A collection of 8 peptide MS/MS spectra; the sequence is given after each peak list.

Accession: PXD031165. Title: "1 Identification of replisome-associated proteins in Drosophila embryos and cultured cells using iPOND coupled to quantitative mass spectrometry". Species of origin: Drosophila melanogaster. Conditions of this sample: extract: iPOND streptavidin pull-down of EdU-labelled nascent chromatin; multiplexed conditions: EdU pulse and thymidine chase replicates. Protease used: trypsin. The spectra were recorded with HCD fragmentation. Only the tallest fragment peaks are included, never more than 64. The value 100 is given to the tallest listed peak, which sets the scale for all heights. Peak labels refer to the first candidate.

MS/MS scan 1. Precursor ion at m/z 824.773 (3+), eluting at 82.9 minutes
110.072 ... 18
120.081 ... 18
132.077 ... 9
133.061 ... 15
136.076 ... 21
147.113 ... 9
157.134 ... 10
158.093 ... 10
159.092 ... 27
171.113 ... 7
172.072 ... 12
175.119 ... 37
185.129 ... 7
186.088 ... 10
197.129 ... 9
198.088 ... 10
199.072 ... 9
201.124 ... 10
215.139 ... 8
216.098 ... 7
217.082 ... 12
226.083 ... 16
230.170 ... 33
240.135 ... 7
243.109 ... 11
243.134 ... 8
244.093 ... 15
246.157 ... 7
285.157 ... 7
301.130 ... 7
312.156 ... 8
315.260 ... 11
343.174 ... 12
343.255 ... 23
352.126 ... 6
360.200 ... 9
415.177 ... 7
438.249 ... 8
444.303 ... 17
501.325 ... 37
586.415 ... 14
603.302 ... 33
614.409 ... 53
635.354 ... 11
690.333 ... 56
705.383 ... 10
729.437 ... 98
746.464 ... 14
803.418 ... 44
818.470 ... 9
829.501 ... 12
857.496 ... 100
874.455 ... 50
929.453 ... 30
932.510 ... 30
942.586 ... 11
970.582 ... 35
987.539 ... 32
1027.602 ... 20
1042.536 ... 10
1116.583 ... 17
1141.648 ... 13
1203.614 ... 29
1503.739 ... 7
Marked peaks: 175.119 y(1) +R, 246.157 y(2) +A, 360.200 y(3) +N, 603.302 y(5) +GW, 690.333 y(6) +S, 803.418 y(7) +L, 874.455 y(8) +A, 987.539 y(9) +L, 1116.583 y(10) +E, 1203.614 y(11) +S, 343.255 b(1) +[+229.1629]-L, 444.303 b(2) +T, 501.325 b(3) +G, 614.409 b(4) +L, 729.437 b(5) +D, 857.496 b(6) +Q, 970.582 b(7) +L, 1027.602 b(8) +G, 1141.648 b(9) +N, 158.093 y(1)-NH3, 343.174 y(3)-NH3, 315.260 a(1), 586.415 a(4), 829.501 a(6), 942.586 a(7), 157.134 internal LA-CO, 171.113 internal GL, 172.072 internal GN, 185.129 internal LA, 186.088 internal NA, 198.088 internal QS-H2O, 199.072 internal SE-H2O, 201.124 internal LS, 215.139 internal EL-CO, 216.098 internal QS, 217.082 internal SE, 243.109 internal NQ, 243.134 internal EL, 244.093 internal DQ, 285.157 internal LGN, 301.130 internal WN, 159.092 W immonium, 230.170 intact tag
Best match: [+229.1629]-LTGLDQLGNQSELALSGWNAR
Confidence: 99%
Not ruled out: n/a
Matched intensity: 79%
Backbone bonds with an ion: 19 of 20
Measured neutral mass: 2471.297 Da

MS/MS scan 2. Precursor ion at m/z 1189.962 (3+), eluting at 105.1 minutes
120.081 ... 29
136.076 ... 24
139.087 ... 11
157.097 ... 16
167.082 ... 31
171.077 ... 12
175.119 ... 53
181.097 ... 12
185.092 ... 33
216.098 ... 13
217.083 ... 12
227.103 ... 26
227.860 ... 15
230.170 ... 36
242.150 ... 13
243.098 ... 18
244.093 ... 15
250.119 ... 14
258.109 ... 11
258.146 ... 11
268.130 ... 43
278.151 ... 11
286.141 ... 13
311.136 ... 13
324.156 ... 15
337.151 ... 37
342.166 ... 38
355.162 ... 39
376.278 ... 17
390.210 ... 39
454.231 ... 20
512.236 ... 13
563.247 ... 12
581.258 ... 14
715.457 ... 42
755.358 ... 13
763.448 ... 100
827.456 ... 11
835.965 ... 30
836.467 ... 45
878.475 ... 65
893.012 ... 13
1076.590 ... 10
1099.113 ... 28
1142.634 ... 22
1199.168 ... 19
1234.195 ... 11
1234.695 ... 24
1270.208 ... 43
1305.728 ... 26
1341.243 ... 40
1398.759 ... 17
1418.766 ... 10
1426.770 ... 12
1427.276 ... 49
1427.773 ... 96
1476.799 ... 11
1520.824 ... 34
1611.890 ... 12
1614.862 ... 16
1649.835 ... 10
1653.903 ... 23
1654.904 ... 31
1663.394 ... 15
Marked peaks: 175.119 y(1) +R, 390.210 y(4) +GSA, 763.448 y(7) +FIL, 878.475 y(8) +D, 835.965 y(15)^2, 1234.195 y(23)^2, 1426.770 y(28)^2, 342.166 b(3) +[+42.0106]-TTP, 1653.903 y(15)-NH3, 827.456 y(15)-NH3^2, 227.103 b(2)-H2O, 324.156 b(3)-H2O, 512.236 b(5)-H2O, 755.358 b(8)-H2O, 216.098 internal GSA, 244.093 internal GDA, 258.109 internal DAA, 258.146 internal LSG, 268.130 internal TPS-H2O, 286.141 internal TPS, 120.081 F immonium, 836.467 y(15)^2 isotope, 1234.695 y(23)^2 isotope, 1654.904 y(15)-NH3 isotope
Best match: [+42.0106]-TTPSTSVGDAAAALSGNLQLPPLRTLDDFILGSAR
Confidence: 90%
Not ruled out: n/a
Matched intensity: 43%
Backbone bonds with an ion: 8 of 34
Measured neutral mass: 3566.864 Da

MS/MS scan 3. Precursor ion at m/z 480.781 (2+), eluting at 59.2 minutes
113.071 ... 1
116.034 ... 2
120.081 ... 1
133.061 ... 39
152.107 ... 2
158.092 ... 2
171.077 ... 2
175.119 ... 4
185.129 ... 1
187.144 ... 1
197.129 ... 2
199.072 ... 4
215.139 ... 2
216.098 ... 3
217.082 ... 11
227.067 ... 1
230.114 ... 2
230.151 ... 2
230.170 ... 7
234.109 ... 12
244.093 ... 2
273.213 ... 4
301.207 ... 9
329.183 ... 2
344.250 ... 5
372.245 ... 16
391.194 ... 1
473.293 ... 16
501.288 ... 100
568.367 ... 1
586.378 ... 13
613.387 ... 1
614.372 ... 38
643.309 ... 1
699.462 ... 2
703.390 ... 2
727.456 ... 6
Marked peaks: 133.061 y(1) +N, 234.109 y(2) +T, 301.207 b(1) +[+229.1629]-A, 372.245 b(2) +A, 501.288 b(3) +E, 614.372 b(4) +I, 727.456 b(5) +L, 116.034 y(1)-NH3, 216.098 y(2)-H2O, 217.082 y(2)-NH3, 329.183 y(3)-H2O, 273.213 a(1), 344.250 a(2), 473.293 a(3), 586.378 a(4), 699.462 a(5), 187.144 internal LT-CO, 197.129 internal LT-H2O, 215.139 internal LT, 230.170 intact tag
Best match: [+229.1629]-AAEILTN
Confidence: 99%
Not ruled out: n/a
Matched intensity: 90%
Backbone bonds with an ion: 6 of 6
Measured neutral mass: 959.547 Da

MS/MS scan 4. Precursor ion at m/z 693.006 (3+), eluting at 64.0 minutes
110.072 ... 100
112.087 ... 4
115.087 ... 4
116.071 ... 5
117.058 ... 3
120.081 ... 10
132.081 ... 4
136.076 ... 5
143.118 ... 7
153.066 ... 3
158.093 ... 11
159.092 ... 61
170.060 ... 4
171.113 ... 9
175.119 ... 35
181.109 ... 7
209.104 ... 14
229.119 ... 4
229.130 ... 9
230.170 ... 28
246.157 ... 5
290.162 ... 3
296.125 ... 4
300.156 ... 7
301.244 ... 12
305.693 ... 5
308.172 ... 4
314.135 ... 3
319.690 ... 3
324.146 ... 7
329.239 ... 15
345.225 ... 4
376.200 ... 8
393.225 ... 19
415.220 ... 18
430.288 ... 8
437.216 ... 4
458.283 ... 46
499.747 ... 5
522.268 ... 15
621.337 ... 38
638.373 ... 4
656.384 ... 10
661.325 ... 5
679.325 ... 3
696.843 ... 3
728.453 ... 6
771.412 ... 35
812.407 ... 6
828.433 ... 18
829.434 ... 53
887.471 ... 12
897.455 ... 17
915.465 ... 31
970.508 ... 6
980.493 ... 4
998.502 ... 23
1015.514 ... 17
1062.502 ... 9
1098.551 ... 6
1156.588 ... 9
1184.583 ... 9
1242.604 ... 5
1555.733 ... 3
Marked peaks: 175.119 y(1) +R, 246.157 y(2) +A, 393.225 y(3) +F, 522.268 y(4) +E, 621.337 y(5) +V, 829.434 y(7) +HA, 415.220 y(7)^2, 1015.514 y(8) +W, 329.239 b(1) +[+229.1629]-V, 458.283 b(2) +E, 656.384 b(4) +PT, 771.412 b(5) +D, 828.433 b(6) +G, 915.465 b(7) +S, 1062.502 b(8) +M[+15.9949], 1555.733 b(12), 158.093 y(1)-NH3, 229.130 y(2)-NH3, 376.200 y(3)-NH3, 812.407 y(7)-NH3, 499.747 y(8)-NH3^2, 1098.551 y(9)-CH4SO, 1242.604 y(11)-CH4SO, 638.373 b(4)-H2O, 897.455 b(7)-H2O, 998.502 b(8)-CH4SO, 1184.583 b(9)-CH4SO, 301.244 a(1), 430.288 a(2), 887.471 a(7), 143.118 internal AV-CO, 171.113 internal AV, 181.109 internal HA-CO, 209.104 internal HA, 229.119 internal VE, 296.125 internal PTD-H2O, 300.156 internal AVE, 308.172 internal HAV, 314.135 internal PTD, 324.146 internal WH, 437.216 internal HAVE, 110.072 H immonium, 112.087 R-NH3 immonium, 120.081 F immonium, 159.092 W immonium, 230.170 intact tag
Best match: [+229.1629]-VEPTDGSM[+15.9949]WHAVEFAR
Confidence: 99%
Not ruled out: n/a
Matched intensity: 91%
Backbone bonds with an ion: 13 of 15
Measured neutral mass: 2075.996 Da

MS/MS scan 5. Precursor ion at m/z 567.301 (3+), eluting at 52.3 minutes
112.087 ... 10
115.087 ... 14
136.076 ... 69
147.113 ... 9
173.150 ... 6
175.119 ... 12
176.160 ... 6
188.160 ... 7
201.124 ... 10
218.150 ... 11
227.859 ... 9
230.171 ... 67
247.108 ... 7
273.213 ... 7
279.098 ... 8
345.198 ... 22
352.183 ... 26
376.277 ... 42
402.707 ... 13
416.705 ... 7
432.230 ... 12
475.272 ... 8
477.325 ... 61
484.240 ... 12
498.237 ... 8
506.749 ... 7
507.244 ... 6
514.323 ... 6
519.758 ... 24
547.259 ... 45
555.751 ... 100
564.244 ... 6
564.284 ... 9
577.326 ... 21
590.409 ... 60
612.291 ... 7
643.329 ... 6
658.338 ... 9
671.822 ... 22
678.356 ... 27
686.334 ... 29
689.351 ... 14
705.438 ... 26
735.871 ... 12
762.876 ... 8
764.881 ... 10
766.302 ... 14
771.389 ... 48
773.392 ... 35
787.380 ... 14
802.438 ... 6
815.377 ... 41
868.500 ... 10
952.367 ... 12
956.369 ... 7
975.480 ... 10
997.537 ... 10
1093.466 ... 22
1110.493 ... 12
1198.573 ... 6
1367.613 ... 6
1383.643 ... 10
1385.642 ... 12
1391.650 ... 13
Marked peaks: 376.277 y(1) +K[+229.1629], 477.325 y(2) +T, 590.409 y(3) +L, 705.438 y(4) +D, 868.500 y(5) +Y, 997.537 y(6) +E, 577.326 y(7)^2 +R, 678.356 y(9)^2 +SD, 345.198 b(1) +[+229.1629]-D, 432.230 b(2) +S, 547.259 b(3) +D, 352.183 b(4)^2 +R, 416.705 b(5)^2 +E, 498.237 b(6)^2 +Y, 1110.493 b(7) +D, 555.751 b(7)^2, 612.291 b(8)^2 +L, 686.334 b(4)-NH3, 815.377 b(5)-NH3, 1093.466 b(7)-NH3, 279.098 internal YD, 564.244 internal DREY, 112.087 R-NH3 immonium, 136.076 Y immonium, 230.171 intact tag
Best match: [+229.1629]-DSDREYDLTK[+229.1629]
Confidence: 99%
Not ruled out: n/a
Matched intensity: 62%
Backbone bonds with an ion: 9 of 9
Measured neutral mass: 1698.881 Da

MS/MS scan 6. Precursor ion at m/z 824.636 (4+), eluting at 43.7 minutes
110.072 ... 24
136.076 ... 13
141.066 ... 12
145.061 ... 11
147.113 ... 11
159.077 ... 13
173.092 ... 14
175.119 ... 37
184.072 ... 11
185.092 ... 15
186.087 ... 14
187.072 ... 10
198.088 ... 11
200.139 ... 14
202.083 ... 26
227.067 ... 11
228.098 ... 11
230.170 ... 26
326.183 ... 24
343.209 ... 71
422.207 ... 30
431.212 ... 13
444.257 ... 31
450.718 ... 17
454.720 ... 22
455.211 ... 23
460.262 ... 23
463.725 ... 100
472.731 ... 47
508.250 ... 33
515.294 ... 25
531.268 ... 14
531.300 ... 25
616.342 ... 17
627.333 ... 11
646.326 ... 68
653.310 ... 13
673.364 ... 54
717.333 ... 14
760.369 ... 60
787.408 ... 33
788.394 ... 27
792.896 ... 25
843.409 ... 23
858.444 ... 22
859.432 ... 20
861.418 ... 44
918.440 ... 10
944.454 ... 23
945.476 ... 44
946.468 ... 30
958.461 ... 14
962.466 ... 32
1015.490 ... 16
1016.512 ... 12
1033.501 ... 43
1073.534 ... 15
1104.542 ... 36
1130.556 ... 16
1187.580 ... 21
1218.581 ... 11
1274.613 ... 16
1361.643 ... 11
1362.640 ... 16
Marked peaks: 175.119 y(1) +R, 343.209 y(3) +PA, 444.257 y(4) +T, 515.294 y(5) +A, 616.342 y(6) +T, 673.364 y(7) +G, 787.408 y(8) +N, 858.444 y(9) +A, 945.476 y(10) +S, 1016.512 y(11) +A, 1073.534 y(12) +G, 1130.556 y(13) +G, 1187.580 y(14) +G, 1274.613 y(15) +S, 1361.643 y(16) +S, 460.262 b(2) +[+229.1629]-TE, 531.300 b(3) +A, 646.326 b(4) +D, 760.369 b(5) +N, 861.418 b(6) +T, 962.466 b(7) +T, 1033.501 b(8) +A, 1104.542 b(9) +A, 1218.581 b(10) +N, 1362.640 b(12) +SG, 326.183 y(3)-NH3, 843.409 b(6)-H2O, 944.454 b(7)-H2O, 1015.490 b(8)-H2O, 141.066 internal GT-H2O, 145.061 internal SG, 159.077 internal GT, 173.092 internal TA, 184.072 internal NS-H2O, 186.087 internal AN, 187.072 internal AD, 202.083 internal NS, 230.170 intact tag
Best match: [+229.1629]-TEADNTTAANSGGGGVGSGTSSGGGASANGTATPAR
Confidence: 99%
Not ruled out: n/a
Matched intensity: 64%
Backbone bonds with an ion: 25 of 35
Measured neutral mass: 3294.515 Da

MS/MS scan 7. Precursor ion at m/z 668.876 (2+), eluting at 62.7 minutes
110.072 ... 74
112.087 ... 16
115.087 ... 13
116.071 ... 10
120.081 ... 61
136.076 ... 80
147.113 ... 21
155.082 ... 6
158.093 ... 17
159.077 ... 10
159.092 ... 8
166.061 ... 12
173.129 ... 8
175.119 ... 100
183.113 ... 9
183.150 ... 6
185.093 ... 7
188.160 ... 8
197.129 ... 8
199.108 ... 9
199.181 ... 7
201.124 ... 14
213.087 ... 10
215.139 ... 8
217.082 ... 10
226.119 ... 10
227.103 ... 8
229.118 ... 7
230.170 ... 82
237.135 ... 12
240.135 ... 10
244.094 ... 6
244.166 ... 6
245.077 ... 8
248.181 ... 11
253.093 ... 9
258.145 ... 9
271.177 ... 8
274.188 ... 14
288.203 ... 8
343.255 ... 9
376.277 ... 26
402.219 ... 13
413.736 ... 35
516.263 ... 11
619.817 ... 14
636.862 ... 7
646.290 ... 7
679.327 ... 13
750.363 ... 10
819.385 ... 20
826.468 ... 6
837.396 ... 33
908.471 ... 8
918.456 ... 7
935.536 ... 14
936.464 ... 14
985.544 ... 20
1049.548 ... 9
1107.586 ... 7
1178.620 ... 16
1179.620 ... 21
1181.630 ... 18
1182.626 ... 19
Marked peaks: 175.119 y(1) +R, 288.203 y(2) +I, 935.536 y(8), 402.219 b(2) +[+229.1629]-GD, 516.263 b(3) +N, 679.327 b(4) +Y, 750.363 b(5) +A, 837.396 b(6) +S, 936.464 b(7) +V, 1049.548 b(8) +I, 158.093 y(1)-NH3, 271.177 y(2)-NH3, 819.385 b(6)-H2O, 918.456 b(7)-H2O, 908.471 a(7), 240.135 internal ASV-H2O, 258.145 internal ASV, 112.087 R-NH3 immonium, 136.076 Y immonium, 230.170 intact tag
Best match: [+229.1629]-GDNYASVIIR
Confidence: 99%
Not ruled out: n/a
Matched intensity: 44%
Backbone bonds with an ion: 8 of 9
Measured neutral mass: 1335.737 Da

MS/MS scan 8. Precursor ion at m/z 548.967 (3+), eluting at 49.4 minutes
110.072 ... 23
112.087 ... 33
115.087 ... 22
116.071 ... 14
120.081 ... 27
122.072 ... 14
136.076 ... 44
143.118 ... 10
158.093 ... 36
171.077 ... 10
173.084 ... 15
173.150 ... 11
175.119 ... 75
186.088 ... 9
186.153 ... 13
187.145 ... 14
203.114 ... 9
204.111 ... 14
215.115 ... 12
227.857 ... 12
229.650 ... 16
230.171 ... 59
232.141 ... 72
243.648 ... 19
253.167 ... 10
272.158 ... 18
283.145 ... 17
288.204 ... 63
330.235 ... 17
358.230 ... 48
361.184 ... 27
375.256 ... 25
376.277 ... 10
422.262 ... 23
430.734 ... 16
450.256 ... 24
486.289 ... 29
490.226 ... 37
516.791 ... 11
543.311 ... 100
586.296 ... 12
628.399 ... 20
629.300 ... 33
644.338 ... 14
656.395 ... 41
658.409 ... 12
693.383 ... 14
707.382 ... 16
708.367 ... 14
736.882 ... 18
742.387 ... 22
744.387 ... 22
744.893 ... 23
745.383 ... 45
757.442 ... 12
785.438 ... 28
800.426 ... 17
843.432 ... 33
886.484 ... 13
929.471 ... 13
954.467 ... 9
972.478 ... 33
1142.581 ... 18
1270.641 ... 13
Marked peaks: 175.119 y(1) +R, 232.141 y(2) +G, 361.184 y(3) +E, 490.226 y(4) +E, 430.734 y(7)^2 +TIR, 644.338 y(11)^2, 358.230 b(1) +[+229.1629]-Q, 486.289 b(2) +Q, 543.311 b(3) +G, 656.395 b(4) +L, 785.438 b(5) +E, 886.484 b(6) +T, 707.382 b(10)^2, 158.093 y(1)-NH3, 215.115 y(2)-NH3, 629.300 y(5)-NH3, 742.387 y(6)-NH3, 843.432 y(7)-NH3, 972.478 y(8)-NH3, 1142.581 y(10)-NH3, 1270.641 y(11)-NH3, 330.235 a(1), 628.399 a(4), 757.442 a(5), 186.088 internal QG, 112.087 R-NH3 immonium, 230.171 intact tag
Best match: [+229.1629]-QQGLETIREEGR
Confidence: 99%
Not ruled out: n/a
Matched intensity: 56%
Backbone bonds with an ion: 10 of 11
Measured neutral mass: 1643.879 Da